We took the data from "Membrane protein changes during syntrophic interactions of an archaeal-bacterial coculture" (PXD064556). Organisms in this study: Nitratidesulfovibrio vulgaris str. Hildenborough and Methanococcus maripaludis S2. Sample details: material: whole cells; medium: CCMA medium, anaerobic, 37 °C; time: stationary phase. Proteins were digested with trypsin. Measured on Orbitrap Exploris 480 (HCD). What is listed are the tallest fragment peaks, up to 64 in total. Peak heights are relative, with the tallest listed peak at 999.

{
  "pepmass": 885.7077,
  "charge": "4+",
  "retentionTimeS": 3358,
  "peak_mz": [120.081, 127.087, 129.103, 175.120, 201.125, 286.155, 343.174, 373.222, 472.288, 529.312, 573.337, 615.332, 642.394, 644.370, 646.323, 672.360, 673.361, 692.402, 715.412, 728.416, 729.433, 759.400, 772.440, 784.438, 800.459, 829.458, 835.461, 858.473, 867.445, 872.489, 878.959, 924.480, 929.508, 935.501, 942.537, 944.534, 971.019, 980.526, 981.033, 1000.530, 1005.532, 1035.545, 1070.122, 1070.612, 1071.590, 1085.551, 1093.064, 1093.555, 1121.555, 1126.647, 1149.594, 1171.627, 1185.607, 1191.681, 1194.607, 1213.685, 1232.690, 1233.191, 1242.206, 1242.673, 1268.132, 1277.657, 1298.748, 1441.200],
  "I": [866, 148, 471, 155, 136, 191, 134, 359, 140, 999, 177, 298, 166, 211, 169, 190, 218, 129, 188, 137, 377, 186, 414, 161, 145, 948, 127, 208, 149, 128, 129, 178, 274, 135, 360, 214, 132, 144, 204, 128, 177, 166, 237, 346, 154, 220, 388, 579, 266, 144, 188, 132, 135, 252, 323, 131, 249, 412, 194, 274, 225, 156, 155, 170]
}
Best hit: VWGVTAKDENAAIDEAIARTEFFFESLGVPTR
Estimated confidence: 0.99
Modified residues: none | Formula: C160H243N41O50 | Matched intensity: 39% | Backbone bonds with an ion: 18 of 31 | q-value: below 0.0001 | From protein: Alcohol dehydrogenase, iron-containing (DVU_2201, Q729Z6) | Location: 309-340 | Taxon: Nitratidesulfovibrio vulgaris | Observed mass: 3538.802 Da | Order not fixed by the main ion series: V1-W2, V4-E9, N10-A12, A18-F22, P30-T31
Fragment annotation: 120.081 = imm F, 175.120 = y1, 286.155 = b2, 343.174 = b3, 373.222 = y3, 472.288 = y4, 529.312 = y5, 642.394 = y6, 729.433 = y7, 858.473 = y8, 878.959 = y15++, 935.501 = y16++, 971.019 = y17++, 1005.532 = y9, 1035.545 = y18++, 1085.551 = y30+++, 1093.064 = y19++, 1149.594 = y20++, 1185.607 = b22-H2O++, 1194.607 = b22++, 1268.132 = b23++, 1277.657 = y23++, 1441.200 = b26-NH3++